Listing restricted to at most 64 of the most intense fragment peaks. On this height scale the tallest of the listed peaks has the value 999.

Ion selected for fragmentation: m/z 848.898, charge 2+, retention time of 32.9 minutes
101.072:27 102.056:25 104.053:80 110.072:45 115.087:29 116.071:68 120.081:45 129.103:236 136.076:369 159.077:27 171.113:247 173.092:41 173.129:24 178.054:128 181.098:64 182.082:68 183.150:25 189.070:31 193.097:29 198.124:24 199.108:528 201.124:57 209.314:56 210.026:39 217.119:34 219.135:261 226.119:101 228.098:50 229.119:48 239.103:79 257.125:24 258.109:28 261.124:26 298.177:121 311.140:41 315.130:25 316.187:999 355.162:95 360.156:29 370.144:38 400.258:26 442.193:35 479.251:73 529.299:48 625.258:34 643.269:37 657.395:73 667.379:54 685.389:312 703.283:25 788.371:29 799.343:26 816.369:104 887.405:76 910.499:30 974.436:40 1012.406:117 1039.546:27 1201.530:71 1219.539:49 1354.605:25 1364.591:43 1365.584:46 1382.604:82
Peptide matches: {"KSLAEGVPQESGGSMGY": "99%"}
Chemical formula: C71H113N19O27S | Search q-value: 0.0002 | Neutral mass: 1695.781 Da | Stretches of unproven order: K1-A4, G6-V7, P8-Q9, S11-S14
Marked peaks: 182.082 [y1]; 239.103 [y2]; 370.144 [y3]; 1012.406 [y10]; 400.258 [b4]; 529.299 [b5]; 685.389 [b7]; 910.499 [b9]; 1039.546 [b10]; 198.124 [b2-18]; 199.108 [b2-17]; 667.379 [b7-18]; 657.395 [a7]; 258.109 [int. AEG]; 355.162 [int. PQE]; 442.193 [int. PQES]; 101.072 [imm Q]; 102.056 [imm E]; 104.053 [imm M]; 136.076 [imm Y]
Likely interfering peptide: KDNQC(cam)GIASSASYPTV [z=2] - 219.135 [y2]; 316.187 [y3]; 479.251 [y4]; 703.283 [b6]; 816.369 [b7]; 887.405 [b8]; 974.436 [b9]; 1219.539 [b12]; 1382.604 [b13]

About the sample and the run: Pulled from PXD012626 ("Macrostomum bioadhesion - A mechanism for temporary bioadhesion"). In terms of species, the sample is from Macrostomum lignano. Experimental condition: strain: DV1; material: tail tissue; extract: deglycosylated. Peptides were produced with Lys-N as the protease. Acquired on Q Exactive with HCD.